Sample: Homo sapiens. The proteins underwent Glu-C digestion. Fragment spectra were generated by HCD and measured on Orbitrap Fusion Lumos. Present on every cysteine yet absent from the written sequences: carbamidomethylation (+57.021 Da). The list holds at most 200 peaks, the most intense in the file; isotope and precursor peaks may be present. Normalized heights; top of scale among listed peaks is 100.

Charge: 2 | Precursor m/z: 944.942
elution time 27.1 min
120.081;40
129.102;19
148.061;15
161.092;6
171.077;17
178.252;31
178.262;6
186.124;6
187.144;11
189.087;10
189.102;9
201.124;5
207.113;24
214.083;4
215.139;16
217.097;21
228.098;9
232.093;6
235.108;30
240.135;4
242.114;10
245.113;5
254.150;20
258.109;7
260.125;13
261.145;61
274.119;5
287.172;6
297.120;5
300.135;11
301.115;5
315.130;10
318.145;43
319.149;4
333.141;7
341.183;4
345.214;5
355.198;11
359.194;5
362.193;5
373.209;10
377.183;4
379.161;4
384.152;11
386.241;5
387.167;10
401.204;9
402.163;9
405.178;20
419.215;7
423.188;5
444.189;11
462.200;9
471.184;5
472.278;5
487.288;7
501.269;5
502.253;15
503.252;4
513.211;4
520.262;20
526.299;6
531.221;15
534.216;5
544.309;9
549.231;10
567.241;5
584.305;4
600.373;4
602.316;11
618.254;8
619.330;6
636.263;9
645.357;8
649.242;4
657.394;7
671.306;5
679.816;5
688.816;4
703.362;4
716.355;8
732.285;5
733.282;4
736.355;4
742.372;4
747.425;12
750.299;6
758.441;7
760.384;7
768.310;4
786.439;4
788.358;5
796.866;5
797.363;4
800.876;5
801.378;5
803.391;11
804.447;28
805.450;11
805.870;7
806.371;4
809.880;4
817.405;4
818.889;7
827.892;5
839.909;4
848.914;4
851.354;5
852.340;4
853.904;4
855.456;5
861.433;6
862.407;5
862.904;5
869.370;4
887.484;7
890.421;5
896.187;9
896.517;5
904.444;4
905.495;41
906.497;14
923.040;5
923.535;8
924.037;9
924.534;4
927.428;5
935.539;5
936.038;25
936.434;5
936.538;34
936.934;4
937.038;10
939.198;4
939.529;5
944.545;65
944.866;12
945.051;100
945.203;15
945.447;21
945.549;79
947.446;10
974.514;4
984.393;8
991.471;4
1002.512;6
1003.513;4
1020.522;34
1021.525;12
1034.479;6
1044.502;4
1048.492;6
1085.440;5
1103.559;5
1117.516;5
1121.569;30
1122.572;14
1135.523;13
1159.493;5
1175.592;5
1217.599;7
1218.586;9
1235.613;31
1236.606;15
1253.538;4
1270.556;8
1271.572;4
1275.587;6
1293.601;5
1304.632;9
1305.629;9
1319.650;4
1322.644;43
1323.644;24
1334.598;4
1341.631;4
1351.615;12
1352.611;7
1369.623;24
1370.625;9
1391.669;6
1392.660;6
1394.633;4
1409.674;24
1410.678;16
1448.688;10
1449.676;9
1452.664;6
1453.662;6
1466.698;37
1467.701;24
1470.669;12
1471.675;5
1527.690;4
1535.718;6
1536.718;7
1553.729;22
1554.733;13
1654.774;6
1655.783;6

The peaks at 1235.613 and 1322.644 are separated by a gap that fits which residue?
The gap equals 87.031 and corresponds to serine (S), which has a residue mass of 87.032.

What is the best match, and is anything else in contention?
FSTSGSSNTDTGKVTGTLE [secure, 99%]

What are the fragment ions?
| m/z | ion |
|---|---|
| 148.061 | y1 |
| 261.145 | y2 |
| 362.193 | y3 |
| 419.215 | y4 |
| 520.262 | y5 |
| 619.330 | y6 |
| 747.425 | y7 |
| 804.447 | y8 |
| 905.495 | y9 |
| 1020.522 | y10 |
| 1121.569 | y11 |
| 1235.613 | y12 |
| 1322.644 | y13 |
| 1409.674 | y14 |
| 1466.698 | y15 |
| 1553.729 | y16 |
| 1654.774 | y17 |
| 827.892 | y17^2 |
| 235.108 | b2 |
| 423.188 | b4 |
| 567.241 | b6 |
| 768.310 | b8 |
| 869.370 | b9 |
| 984.393 | b10 |
| 1085.440 | b11 |
| 1270.556 | b13 |
| 1369.623 | b14 |
| 1470.669 | b15 |
| 1527.690 | b16 |
| 401.204 | y4-H2O |
| 502.253 | y5-H2O |
| 786.439 | y8-H2O |
| 887.484 | y9-H2O |
| 1002.512 | y10-H2O |
| 1103.559 | y11-H2O |
| 1217.599 | y12-H2O |
| 1218.586 | y12-NH3 |
| 1304.632 | y13-H2O |
| 1305.629 | y13-NH3 |
| 1391.669 | y14-H2O |
| 1392.660 | y14-NH3 |
| 1448.688 | y15-H2O |
| 1535.718 | y16-H2O |
| 1536.718 | y16-NH3 |
| 818.889 | y17-H2O^2 |
| 217.097 | b2-H2O |
| 318.145 | b3-H2O |
| 405.178 | b4-H2O |
| 462.200 | b5-H2O |
| 549.231 | b6-H2O |
| 636.263 | b7-H2O |
| 851.354 | b9-H2O |
| 852.340 | b9-NH3 |
| 1253.538 | b13-NH3 |
| 1351.615 | b14-H2O |
| 1452.664 | b15-H2O |
| 805.870 | b17-H2O^2 |
| 862.407 | b18-H2O^2 |
| 207.113 | a2 |
| 1341.631 | a14 |
| 936.434 | precursor-NH3^2 |
| 161.092 | internal ST-CO |
| 171.077 | internal ST-H2O |
| 186.124 | internal GK |
| 187.144 | internal TL-CO |
| 189.087 | internal ST |
| 201.124 | internal VT |
| 214.083 | internal SGS-H2O |
| 215.139 | internal TL |
| 232.093 | internal SGS |
| 242.114 | internal TGT-H2O |
| 260.125 | internal TGT |
| 287.172 | internal TGK |
| 333.141 | internal STSG |
| 359.194 | internal VTGT |
| 373.209 | internal TGTL |
| 386.241 | internal TGKV |
| 120.081 | Imm-F |
| 319.149 | b3-H2O M+1 |
| 503.252 | y5-H2O M+1 |
| 805.450 | y8 M+1 |
| 806.371 | b17-H2O^2 M+1 |
| 862.904 | b18-H2O^2 M+1 |
| 906.497 | y9 M+1 |
| 936.934 | precursor-NH3^2 M+1 |
| 1003.513 | y10-H2O M+1 |
| 1021.525 | y10 M+1 |
| 1122.572 | y11 M+1 |
| 1236.606 | y12 M+1 |
| 1323.644 | y13 M+1 |
| 1352.611 | b14-H2O M+1 |
| 1370.625 | b14 M+1 |
| 1410.678 | y14 M+1 |
| 1453.662 | b15-H2O M+1 |
| 1467.701 | y15 M+1 |
| 1471.675 | b15 M+1 |
| 1554.733 | y16 M+1 |
| 1655.783 | y17 M+1 |

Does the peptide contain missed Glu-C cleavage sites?
None present.

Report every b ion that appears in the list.
b2, b4, b6, b8, b9, b10, b11, b13, b14, b15 and b16.

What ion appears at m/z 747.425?
m/z 747.425 corresponds to y7, i.e. the last 7 residues (KVTGTLE), charge 1+.